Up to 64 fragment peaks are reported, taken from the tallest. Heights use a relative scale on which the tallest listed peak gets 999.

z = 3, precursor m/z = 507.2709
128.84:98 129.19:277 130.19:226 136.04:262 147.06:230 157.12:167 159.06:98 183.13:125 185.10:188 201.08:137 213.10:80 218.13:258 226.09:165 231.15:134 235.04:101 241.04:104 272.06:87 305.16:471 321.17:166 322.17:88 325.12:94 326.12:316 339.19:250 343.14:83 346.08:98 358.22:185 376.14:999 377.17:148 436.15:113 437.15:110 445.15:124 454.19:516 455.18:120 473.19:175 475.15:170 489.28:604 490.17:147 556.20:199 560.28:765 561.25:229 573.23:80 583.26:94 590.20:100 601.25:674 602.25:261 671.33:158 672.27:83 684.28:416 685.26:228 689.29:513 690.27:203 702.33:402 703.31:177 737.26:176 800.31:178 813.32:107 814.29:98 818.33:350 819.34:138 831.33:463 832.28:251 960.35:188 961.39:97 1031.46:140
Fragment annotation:
y1 +K 147.06
y2 +A 218.13
y3 +S 305.16
y4 +A 376.14
y5 +I 489.28
y6 +A 560.28
y7 +E 689.29
y8 +E 818.33
b2 +KP 226.09
b3 +I 339.19
b4 +D 454.19
b5 +F 601.25
b6 +T 702.33
b7 +E 831.33
b8 +E 960.35
b9 +A 1031.46
y2-NH3 201.08
y7-H2O 671.33
b3-H2O 321.17
b4-H2O 436.15
b5-H2O 583.26
b6-H2O 684.28
b7-H2O 813.32
b10++ or a5 573.23
y4 M+1 377.17
b4 M+1 455.18
y5 M+1 490.17
y6 M+1 561.25
b5 M+1 602.25
y7-H2O M+1 672.27
y7 M+1 690.27
b6 M+1 703.31
y8 M+1 819.34
b7 M+1 832.28
b8 M+1 961.39
Candidate peptides:
- KPIDFTEEAIASAK (99%)
Modified residues: none | Formula: C68H110N16O23 | Error: -1.4 ppm | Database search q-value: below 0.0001 | Source protein: Cysteine--tRNA ligase (cysS, Q10XJ9) | Protein positions: 307-320 | Precursor neutral mass: 1518.791 Da

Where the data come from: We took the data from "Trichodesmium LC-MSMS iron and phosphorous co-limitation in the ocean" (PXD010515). Organism of origin: Trichodesmium erythraeum IMS101. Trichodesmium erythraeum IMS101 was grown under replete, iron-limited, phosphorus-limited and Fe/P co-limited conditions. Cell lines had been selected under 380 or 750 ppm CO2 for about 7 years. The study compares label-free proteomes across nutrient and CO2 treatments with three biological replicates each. Sample conditions: strain: IMS101. Enzyme used for proteolysis: trypsin. Recorded on Orbitrap Fusion. MS2 resolution: low (0.5 m/z tolerance).